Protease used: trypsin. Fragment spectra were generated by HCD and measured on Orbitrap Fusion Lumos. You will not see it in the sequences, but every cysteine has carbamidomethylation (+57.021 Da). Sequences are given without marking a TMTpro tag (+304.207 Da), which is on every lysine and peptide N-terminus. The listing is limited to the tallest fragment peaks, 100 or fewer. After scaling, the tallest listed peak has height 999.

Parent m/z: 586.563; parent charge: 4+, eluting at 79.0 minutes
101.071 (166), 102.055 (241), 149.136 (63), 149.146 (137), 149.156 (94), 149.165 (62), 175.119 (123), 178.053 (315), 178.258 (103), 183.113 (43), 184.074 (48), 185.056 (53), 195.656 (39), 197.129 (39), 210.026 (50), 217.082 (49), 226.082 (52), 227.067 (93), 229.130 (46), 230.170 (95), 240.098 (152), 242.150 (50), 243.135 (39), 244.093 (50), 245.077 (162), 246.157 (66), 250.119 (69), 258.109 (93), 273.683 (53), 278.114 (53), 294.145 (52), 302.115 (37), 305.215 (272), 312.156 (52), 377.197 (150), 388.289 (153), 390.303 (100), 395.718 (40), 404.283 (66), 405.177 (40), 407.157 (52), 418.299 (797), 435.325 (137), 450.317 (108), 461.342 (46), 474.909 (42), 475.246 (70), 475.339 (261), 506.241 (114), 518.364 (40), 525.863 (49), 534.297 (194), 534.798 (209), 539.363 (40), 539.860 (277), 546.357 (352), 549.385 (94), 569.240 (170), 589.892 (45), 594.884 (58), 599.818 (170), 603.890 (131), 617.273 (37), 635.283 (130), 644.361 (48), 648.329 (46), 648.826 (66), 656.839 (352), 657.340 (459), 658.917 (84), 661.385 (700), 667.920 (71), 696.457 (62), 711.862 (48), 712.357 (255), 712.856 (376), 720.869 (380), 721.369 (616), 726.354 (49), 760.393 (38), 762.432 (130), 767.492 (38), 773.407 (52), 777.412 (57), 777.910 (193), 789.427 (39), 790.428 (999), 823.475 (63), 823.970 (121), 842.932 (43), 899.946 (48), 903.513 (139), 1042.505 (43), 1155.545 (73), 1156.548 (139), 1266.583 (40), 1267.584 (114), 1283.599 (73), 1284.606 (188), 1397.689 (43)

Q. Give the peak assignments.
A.
| m/z | ion |
|---|---|
| 175.119 | y1+ |
| 246.157 | y2+ |
| 377.197 | y3+ |
| 506.241 | y4+ |
| 635.283 | y5+ |
| 534.297 | y6++ |
| 599.818 | y7++ |
| 656.839 | y8++ |
| 720.869 | y9++ |
| 777.412 | y10++ |
| 418.299 | b1+ |
| 546.357 | b2+ |
| 661.385 | b3+ |
| 790.428 | b4+ |
| 903.513 | b5+ |
| 229.130 | y2-NH3+ |
| 617.273 | y5-H2O+ |
| 648.329 | y8-NH3++ |
| 711.862 | y9-H2O++ |
| 712.357 | y9-NH3++ |
| 644.361 | b3-NH3+ |
| 773.407 | b4-NH3+ |
| 390.303 | a1+ |
| 518.364 | a2+ |
| 762.432 | a4+ |
| 101.071 | imm. Q |
| 102.055 | imm. E |
| 305.215 | whole tag |
| 534.798 | y6++ isotope |
| 648.826 | y8-NH3++ isotope |
| 657.340 | y8++ isotope |
| 712.856 | y9-NH3++ isotope |
| 721.369 | y9++ isotope |

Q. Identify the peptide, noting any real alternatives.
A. LQDEIQNMKEEMAR, 99%

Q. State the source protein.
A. Vimentin (Vim, P20152), residues 365 to 378.

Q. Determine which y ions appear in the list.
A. y1, y2, y3, y4, y5, y6, y7, y8, y9 and y10.

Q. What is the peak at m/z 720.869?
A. It is y9++ at m/z 720.869: the last 9 residues (QNMKEEMAR), charge 2+.

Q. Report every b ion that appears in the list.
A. b1, b2, b3, b4 and b5.